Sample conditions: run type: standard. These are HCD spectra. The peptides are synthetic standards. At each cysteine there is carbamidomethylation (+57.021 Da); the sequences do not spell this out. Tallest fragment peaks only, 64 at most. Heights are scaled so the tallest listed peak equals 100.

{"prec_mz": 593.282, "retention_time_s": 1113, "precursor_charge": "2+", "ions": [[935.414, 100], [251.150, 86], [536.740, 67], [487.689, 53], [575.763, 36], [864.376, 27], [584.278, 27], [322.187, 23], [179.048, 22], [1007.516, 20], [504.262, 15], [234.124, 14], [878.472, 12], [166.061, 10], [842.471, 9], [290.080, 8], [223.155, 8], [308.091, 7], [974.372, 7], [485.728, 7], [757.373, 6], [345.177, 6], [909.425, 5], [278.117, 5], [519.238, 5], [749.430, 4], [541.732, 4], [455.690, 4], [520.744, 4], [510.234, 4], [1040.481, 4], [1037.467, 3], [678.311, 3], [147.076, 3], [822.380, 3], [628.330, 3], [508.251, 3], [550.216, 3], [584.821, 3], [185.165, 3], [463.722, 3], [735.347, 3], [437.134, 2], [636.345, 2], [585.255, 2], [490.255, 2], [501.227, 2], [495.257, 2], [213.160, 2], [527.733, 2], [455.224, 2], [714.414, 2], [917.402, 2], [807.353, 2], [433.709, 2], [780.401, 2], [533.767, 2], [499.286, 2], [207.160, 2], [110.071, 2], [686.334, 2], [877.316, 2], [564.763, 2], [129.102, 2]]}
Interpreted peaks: 935.414: y8, 251.150: b2, 536.740: y9++, 864.376: y7, 584.278: precursor-H2O++, 322.187: b3, 179.048: y1, 1007.516: b9, 504.262: b9++, 878.472: b8, 290.080: y2-H2O, 223.155: a2, 308.091: y2, 749.430: b7, 678.311: y5, 508.251: b5, 550.216: y4, 437.134: y3, 636.345: b6, 495.257: b9-H2O++, 527.733: y9-H2O++, 917.402: y8-H2O, 807.353: y6, 110.071: immonium H
Proposed peptides:
  LHAGEKLEEC: confident
Molecular formula: C49H80N14O18S | Matched intensity: 66% | Cleavages seen: 9 of 9 | Residues the ladder does not order: none